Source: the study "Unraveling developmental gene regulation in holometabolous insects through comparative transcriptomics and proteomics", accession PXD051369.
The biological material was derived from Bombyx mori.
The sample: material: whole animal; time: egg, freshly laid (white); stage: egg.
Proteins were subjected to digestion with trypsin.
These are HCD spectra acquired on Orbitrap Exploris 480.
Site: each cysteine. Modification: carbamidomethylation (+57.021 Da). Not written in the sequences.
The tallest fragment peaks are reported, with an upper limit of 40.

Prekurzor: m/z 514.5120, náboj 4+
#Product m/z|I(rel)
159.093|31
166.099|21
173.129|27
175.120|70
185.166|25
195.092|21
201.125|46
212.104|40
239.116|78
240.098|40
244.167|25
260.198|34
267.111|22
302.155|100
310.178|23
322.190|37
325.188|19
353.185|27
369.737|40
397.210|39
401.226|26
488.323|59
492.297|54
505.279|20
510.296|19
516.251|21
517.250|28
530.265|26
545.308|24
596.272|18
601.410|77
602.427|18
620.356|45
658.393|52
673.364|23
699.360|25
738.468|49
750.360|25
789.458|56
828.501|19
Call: VEEHTVATDDGYHLTVLR (confidence 90%)
Elemental formula: C89H139N25O31
Calculated mass: 2054.0069 Da
Share of listed intensity explained: 25%
Backbone bonds with an ion: 5 of 17
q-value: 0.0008
Organism: Bombyx mori
Termini: one end was not made by the enzyme
Order not shown by the fragments: V1-T5, V6-Y12, T15-L17
Assigned peaks: 601.410 [y5] | 175.120 [y1] | 488.323 [y4] | 738.468 [y6] | 201.125 [a2] | 369.737 [y6^2+] | 596.272 [b5]